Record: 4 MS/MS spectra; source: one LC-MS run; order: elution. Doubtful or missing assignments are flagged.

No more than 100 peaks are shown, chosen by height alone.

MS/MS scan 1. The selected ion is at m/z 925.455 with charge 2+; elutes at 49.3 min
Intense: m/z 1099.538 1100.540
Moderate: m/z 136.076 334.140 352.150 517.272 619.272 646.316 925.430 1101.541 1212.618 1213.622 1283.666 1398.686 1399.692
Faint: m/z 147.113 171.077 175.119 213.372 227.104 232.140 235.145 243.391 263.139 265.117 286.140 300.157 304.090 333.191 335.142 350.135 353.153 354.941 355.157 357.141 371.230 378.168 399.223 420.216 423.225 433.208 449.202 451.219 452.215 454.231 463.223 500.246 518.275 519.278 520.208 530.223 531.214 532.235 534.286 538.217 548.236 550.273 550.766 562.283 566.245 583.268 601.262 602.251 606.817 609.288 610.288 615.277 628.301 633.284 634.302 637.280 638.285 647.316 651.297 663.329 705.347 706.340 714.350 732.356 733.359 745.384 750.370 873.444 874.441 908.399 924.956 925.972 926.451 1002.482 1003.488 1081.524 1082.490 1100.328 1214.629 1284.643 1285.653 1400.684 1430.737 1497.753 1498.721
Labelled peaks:
* 175.119 = y1 +R
* 232.140 = y2 +G
* 333.191 = y3 +T
* 420.216 = y4 +S
* 517.272 = y5 +P
* 646.316 = y6 +E
* 745.384 = y7 +V
* 873.444 = y8 +Q
* 1002.482 = y9 +E
* 1099.538 = y10 +P
* 550.273 = y10^2+
* 1212.618 = y11 +L
* 606.817 = y11^2+
* 1283.666 = y12 +A
* 1398.686 = y13 +D
* 1497.753 = y14 +V
* 352.150 = b3 +STY
* 451.219 = b4 +V
* 566.245 = b5 +D
* 637.280 = b6 +A
* 750.370 = b7 +L
* 500.246 = y5-17
* 628.301 = y6-18
* 1081.524 = y10-18
* 171.077 = b2-18
* 334.140 = b3-18
* 433.208 = b4-18
* 548.236 = b5-18
* 619.272 = b6-18
* 732.356 = b7-18
* 423.225 = a4
* 609.288 = a6
* 924.956 = parent^2+
* 227.104 = int PE
* 235.145 = int YV-28
* 263.139 = int YV
* 265.117 = int TY
* 286.140 = int VDA
* 300.157 = int DAL
* 378.168 = int YVD
* 399.223 = int VDAL
* 449.202 = int YVDA
* 454.231 = int PEQV
* 583.268 = int PEQVE
* 136.076 = imm Y
* 335.142 = b3-18 iso1
* 353.153 = b3 iso1
* 518.275 = y5 iso1
* 519.278 = y5 iso2
* 610.288 = a6 iso1
* 638.285 = b6 iso1
* 647.316 = y6 iso1
* 733.359 = b7-18 iso1
* 874.441 = y8 iso1
* 1003.488 = y9 iso1
* 1100.540 = y10 iso1
* 1101.541 = y10 iso2
* 1213.622 = y11 iso1
* 1214.629 = y11 iso2
* 1399.692 = y13 iso1
* 1400.684 = y13 iso2
Peptide: STYVDALPEQVEPSTGR at M+1
Certainty: 99%

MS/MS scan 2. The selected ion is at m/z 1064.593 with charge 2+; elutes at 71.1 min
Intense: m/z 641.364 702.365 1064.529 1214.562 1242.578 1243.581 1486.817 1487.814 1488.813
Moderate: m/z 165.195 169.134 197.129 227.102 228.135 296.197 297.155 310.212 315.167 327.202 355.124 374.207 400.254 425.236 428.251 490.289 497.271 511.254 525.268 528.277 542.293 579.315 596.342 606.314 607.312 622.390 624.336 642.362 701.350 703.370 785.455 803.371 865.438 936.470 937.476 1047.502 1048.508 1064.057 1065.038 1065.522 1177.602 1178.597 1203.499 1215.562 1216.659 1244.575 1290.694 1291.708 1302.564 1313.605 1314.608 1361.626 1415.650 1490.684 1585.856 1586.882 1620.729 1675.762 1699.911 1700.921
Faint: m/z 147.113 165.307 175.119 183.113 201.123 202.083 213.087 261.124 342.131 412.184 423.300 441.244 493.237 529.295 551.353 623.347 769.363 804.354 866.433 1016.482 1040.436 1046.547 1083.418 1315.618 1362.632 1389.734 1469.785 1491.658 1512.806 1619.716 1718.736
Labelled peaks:
* 147.113 = y1 +K
* 490.289 = y4 +ELT
* 702.365 = y6 +PD
* 865.438 = y7 +Y
* 936.470 = y8 +A
* 1177.602 = y10 +IQ
* 1290.694 = y11 +L
* 1486.817 = y13 +PV
* 1699.911 = y15 +NV
* 201.123 = b2 +LS
* 315.167 = b3 +N
* 428.251 = b4 +L
* 542.293 = b5 +N
* 641.364 = b6 +V
* 1047.502 = y9-17
* 1469.785 = y13-17
* 183.113 = b2-18
* 297.155 = b3-18
* 525.268 = b5-17
* 623.347 = b6-18
* 624.336 = b6-17
* 400.254 = a4
* 169.134 = int VP-28
* 197.129 = int VP
* 202.083 = int SN
* 213.087 = int PD
* 228.135 = int NL
* 261.124 = int YP
* 296.197 = int VPV
* 310.212 = int PVL
* 327.202 = int LNV
* 342.131 = int PDE
* 423.300 = int PVLI
* 441.244 = int NLNV
* 551.353 = int PVLIQ
* 622.390 = int PVLIQA
* 642.362 = b6 iso1
* 703.370 = y6 iso1
* 937.476 = y8 iso1
* 1048.508 = y9-17 iso1
* 1178.597 = y10 iso1
* 1291.708 = y11 iso1
* 1487.814 = y13 iso1
* 1488.813 = y13 iso2
* 1700.921 = y15 iso1
Peptide: LSNLNVPVLIQAYPDELTK at M+1
Certainty: 99%

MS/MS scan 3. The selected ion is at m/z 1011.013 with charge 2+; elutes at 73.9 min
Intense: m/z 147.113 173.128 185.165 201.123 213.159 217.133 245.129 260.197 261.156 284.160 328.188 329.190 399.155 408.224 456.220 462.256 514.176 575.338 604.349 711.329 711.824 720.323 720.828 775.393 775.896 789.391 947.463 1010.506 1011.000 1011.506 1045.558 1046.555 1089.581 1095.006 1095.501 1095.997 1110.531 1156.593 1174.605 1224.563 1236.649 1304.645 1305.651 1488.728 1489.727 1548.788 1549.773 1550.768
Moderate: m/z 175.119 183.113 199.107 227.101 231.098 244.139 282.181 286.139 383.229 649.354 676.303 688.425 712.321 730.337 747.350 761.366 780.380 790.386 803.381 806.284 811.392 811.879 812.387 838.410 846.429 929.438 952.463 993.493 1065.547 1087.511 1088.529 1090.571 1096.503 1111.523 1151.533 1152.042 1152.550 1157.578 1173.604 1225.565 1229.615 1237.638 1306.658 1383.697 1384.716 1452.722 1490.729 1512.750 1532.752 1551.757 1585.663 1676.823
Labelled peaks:
* 175.119 = y1 +R
* 780.380 = y7
* 952.463 = y9 +AT
* 1065.547 = y10 +I
* 1488.728 = y13 +PYY
* 201.123 = b2 +VT
* 183.113 = b2-18
* 284.160 = b3-18
* 383.229 = b4-18
* 173.128 = a2
* 1010.506 = parent^2+
* 1011.000 = parent^2+ iso1
* 1011.506 = parent^2+ iso2
* 1489.727 = y13 iso1
* 1490.729 = y13 iso2
Peptide: VTTVMPYYIATGMFNGVR at M+1
Certainty: 90%

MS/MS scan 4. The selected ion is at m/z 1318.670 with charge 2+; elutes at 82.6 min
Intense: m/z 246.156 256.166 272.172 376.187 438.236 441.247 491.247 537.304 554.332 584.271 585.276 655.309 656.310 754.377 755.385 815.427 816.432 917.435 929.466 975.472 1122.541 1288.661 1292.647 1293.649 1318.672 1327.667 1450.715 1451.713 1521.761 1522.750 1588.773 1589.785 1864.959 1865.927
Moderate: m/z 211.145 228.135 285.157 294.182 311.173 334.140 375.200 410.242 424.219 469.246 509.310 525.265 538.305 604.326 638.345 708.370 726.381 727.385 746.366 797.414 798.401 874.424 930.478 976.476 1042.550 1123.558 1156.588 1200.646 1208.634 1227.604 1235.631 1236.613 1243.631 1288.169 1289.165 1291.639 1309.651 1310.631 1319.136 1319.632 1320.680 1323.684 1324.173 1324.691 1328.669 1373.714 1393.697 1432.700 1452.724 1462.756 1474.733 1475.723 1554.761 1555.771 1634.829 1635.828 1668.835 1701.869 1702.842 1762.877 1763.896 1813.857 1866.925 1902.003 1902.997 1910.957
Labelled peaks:
* 491.247 = y4
* 604.326 = y5 +L
* 815.427 = y7 +PN
* 929.466 = y8 +N
* 1042.550 = y9 +L
* 1156.588 = y10 +N
* 1327.667 = y12 +GN
* 1474.733 = y13 +F
* 1588.773 = y14 +N
* 1701.869 = y15 +I
* 797.414 = y7-18
* 798.401 = y7-17
* 1310.631 = y12-17
* 469.246 = b4-17
* 584.271 = b5-17
* 655.309 = b6-17
* 754.377 = b7-17
* 917.435 = b8-17
* 1291.639 = b11-17
* 1309.651 = parent-17^2+
* 334.140 = int FDA
* 376.187 = int LFD
* 585.276 = b5-17 iso1
* 656.310 = b6-17 iso1
* 755.385 = b7-17 iso1
* 816.432 = y7 iso1
* 1292.647 = b11-17 iso1
* 1293.649 = b11-17 iso2
* 1328.669 = y12 iso1
* 1589.785 = y14 iso1
Peptide: QPLFDAVYINFGNNLNPNLTNEK at M+1
Certainty: 45%
Alternative assignments: QPLFDAVYLNFGNNLNPNLTNEK at M+1 (prob. 45%); Q(+0.98)PLFDAVYINFGNNLNPNLTNEK (prob. 5%)

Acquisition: Sample: Maribacter sp. MAR_2009_72. The study asks how particle-associated Maribacter strains degrade laminarin without a canonical polysaccharide utilization locus. Maribacter sp. MAR_2009_72 was grown on limiting casamino acids alone or with added laminarin, glucose or galactose, in triplicate cultures, and whole-cell proteomes were compared. Sample details: strain: MAR_2009_72 (DSM 29384); material: cells; medium: HaHa_100V with 0.3 g/L casamino acids; treatment: galactose; dose: 2 g/L; time: harvest at OD600 0.25. The protease here was trypsin. Spectra were recorded on Q Exactive HF using HCD fragmentation.